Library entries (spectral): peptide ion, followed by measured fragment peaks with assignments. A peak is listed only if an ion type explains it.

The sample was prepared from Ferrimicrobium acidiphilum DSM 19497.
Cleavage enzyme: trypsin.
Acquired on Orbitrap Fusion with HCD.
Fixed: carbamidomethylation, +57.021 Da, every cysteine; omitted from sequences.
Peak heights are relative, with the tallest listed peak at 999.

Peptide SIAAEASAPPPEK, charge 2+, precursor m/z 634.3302
m/z 173.129 I 529 a2+
m/z 201.124 I 409 b2+
m/z 272.127 I 401 internal AAE
m/z 272.161 I 534 b3+
m/z 567.316 I 999 y5+
m/z 638.357 I 527 y6+
m/z 725.387 I 388 y7+
m/z 796.422 I 520 y8+
m/z 1067.537 I 546 y11+
Estimated probability: 0.99